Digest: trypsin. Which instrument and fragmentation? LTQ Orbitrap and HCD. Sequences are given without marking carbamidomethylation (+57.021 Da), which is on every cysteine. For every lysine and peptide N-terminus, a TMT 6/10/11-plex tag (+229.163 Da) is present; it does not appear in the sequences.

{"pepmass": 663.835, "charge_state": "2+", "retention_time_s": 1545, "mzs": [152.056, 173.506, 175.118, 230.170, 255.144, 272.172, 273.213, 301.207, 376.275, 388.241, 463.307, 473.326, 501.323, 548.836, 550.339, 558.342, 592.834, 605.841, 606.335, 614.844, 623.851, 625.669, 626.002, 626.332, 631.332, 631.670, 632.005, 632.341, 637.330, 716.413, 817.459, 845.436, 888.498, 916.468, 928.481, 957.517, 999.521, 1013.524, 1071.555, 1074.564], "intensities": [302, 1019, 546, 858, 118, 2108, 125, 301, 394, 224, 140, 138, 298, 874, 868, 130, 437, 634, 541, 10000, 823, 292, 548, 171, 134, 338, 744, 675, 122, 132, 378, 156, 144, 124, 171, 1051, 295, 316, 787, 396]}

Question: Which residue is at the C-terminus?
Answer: R (arginine).

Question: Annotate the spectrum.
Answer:
y1: 175.118
y2: 272.172
b1: 301.207
b2: 388.241
b3: 501.323
b4: 558.342
b6: 716.413
b7: 817.459
b8: 888.498
y2-NH3: 255.144
y10-H3PO4: 928.481
b9-H3PO4: 957.517
a1: 273.213
a3: 473.326
p-H3PO4²⁺: 614.844
cleaved tag: 230.170

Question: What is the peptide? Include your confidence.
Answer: ASLGTGTAS[+79.9663]PR
Confidence in the match: high